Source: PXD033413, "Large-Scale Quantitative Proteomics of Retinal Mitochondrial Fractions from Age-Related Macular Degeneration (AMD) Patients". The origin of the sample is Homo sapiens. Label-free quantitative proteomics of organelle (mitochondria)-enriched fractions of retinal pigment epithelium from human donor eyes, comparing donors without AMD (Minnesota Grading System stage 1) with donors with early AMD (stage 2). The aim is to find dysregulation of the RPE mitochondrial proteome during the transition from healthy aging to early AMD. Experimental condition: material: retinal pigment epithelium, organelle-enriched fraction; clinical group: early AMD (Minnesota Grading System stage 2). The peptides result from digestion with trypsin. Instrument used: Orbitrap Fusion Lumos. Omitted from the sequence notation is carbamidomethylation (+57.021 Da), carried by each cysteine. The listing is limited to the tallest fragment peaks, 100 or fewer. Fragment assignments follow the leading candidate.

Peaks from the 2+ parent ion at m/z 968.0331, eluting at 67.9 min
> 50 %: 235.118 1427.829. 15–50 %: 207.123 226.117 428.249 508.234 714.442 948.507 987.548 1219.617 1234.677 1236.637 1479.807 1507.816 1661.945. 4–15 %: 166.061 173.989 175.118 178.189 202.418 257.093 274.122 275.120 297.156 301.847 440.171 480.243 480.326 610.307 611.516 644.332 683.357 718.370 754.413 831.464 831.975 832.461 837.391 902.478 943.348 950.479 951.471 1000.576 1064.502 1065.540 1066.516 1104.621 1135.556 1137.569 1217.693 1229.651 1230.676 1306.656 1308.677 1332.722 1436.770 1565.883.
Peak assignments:
internal-PH-28: 207.123
internal-PQ: 226.117
internal-PH: 235.118
b2: 274.122
internal-APQ: 297.156
y4: 428.249
internal-PLLR: 480.326
b4: 508.234
internal-PHPLLR: 714.442
b6: 718.370
y8: 754.413
b7: 831.464
b17(2+): 902.478
y10: 948.507
b8: 987.548
y11: 1104.621
y12: 1217.693
y14: 1427.829
b13: 1436.770
b14: 1507.816
y16: 1661.945
Assignment: LCPHPLLRPPPSAAPQAI
Probability correct: 0.99
Chemical formula: C88H143N25O22S
Mass error: -2.3 ppm
Intensity explained: 58%
Bond coverage: 9 of 17
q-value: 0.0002
Species: Homo sapiens
Measured neutral mass: 1934.052 Da
Order not shown by the fragments: L1-C2, P3-H4, P5-L6, P11-A13, P15-A17